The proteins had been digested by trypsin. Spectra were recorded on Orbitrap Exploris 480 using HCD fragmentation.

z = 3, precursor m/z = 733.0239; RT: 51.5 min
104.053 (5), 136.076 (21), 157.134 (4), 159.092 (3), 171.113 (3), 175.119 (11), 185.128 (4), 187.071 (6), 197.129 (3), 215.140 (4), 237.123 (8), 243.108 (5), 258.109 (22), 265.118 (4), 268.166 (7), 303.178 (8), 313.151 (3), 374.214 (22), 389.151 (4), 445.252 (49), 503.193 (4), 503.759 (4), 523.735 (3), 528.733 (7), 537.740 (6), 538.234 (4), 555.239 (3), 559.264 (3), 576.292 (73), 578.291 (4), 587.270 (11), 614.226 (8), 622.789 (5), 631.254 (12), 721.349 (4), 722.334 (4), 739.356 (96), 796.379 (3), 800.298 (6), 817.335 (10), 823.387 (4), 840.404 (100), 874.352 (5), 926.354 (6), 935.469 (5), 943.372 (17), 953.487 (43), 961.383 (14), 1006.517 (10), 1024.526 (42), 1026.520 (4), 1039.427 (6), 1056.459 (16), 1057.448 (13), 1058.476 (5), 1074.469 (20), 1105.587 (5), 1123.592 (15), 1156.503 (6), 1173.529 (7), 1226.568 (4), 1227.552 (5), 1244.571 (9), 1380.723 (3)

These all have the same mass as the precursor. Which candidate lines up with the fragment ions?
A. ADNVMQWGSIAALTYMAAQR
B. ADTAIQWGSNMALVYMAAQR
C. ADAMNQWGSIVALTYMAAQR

Answer C: ADAMNQWGSIVALTYMAAQR. Matched b and y ion counts: 12 for A, 7 for B and 22 for C.

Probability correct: 99%
Fragment matches: [(175.119, "y1+"), (303.178, "y2+"), (374.214, "y3+"), (445.252, "y4+"), (576.292, "y5+"), (739.356, "y6+"), (840.404, "y7+"), (953.487, "y8+"), (1024.526, "y9+"), (1123.592, "y10+"), (1380.723, "y13+"), (187.071, "b2+"), (258.109, "b3+"), (389.151, "b4+"), (503.193, "b5+"), (631.254, "b6+"), (817.335, "b7+"), (874.352, "b8+"), (961.383, "b9+"), (1074.469, "b10+"), (1173.529, "b11+"), (1244.571, "b12+"), (559.264, "y5-NH3+"), (722.334, "y6-NH3+"), (935.469, "y8-H2O+"), (1006.517, "y9-H2O+"), (503.759, "y9-H2O++"), (1105.587, "y10-H2O+"), (614.226, "b6-NH3+"), (800.298, "b7-NH3+"), (943.372, "b9-H2O+"), (1056.459, "b10-H2O+"), (1057.448, "b10-NH3+"), (1156.503, "b11-NH3+"), (1226.568, "b12-H2O+"), (1227.552, "b12-NH3+"), (157.134, "AL-CO internal"), (171.113, "VA internal"), (185.128, "AL internal"), (197.129, "LT-H2O internal"), (215.140, "LT internal"), (237.123, "TY-CO internal"), (243.108, "NQ internal"), (265.118, "TY internal"), (104.053, "imm. M"), (136.076, "imm. Y"), (159.092, "imm. W")]